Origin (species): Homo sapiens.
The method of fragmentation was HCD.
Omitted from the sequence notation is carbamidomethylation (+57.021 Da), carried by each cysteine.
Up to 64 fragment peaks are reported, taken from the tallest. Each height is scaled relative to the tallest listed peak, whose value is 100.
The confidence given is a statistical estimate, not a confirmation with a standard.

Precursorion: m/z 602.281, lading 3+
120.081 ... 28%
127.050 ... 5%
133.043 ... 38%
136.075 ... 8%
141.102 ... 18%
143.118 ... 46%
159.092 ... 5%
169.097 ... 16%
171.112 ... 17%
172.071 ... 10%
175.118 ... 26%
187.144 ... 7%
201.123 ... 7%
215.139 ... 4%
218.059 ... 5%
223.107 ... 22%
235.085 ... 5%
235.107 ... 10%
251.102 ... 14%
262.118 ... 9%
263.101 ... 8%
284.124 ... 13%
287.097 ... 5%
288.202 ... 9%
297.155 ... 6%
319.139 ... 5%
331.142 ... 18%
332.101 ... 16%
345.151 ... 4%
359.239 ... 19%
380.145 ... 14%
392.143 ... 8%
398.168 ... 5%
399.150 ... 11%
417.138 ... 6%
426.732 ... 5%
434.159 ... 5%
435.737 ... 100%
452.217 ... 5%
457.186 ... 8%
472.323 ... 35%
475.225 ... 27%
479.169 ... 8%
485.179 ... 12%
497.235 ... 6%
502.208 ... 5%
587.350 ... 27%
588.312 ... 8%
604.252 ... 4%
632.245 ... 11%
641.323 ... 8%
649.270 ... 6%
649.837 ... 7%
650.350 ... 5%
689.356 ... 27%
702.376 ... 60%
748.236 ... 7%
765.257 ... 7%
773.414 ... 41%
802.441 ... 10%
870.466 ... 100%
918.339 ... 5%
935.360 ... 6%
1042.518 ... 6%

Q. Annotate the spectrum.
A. 120.081 [Imm-F], 133.043 [Imm-C(cam)], 141.102 [internal-PA-CO], 143.118 [a2], 169.097 [internal-PA], 171.112 [b2], 172.071 [internal-GN], 175.118 [y1], 218.059 [internal-CG], 262.118 [internal-NF], 284.124 [internal-DPA], 287.097 [internal-NGD], 288.202 [y2], 319.139 [internal-GNF], 331.142 [b3], 332.101 [internal-CGN], 359.239 [y3], 399.150 [internal-DPAD], 426.732 [y8-H2O++], 435.737 [y8++], 472.323 [y4], 479.169 [internal-CGNF], 485.179 [b5-NH3], 502.208 [b5], 587.350 [y5], 632.245 [b6-NH3], 649.270 [b6], 702.376 [y6], 773.414 [y7], 870.466 [y8], 918.339 [b9-NH3], 935.360 [b9], 1042.518 [y10]

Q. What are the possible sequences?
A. GLCGNFNGDPADDLALR (confident, 99%)

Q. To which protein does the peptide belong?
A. IgGFc-binding protein (FCGBP, Q9Y6R7), residues 1001 to 1017.

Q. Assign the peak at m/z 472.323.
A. m/z 472.323 is y4: the last 4 residues (LALR), charge 1+.

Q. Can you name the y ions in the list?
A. y1, y2, y3, y4, y5, y6, y7, y8 and y10.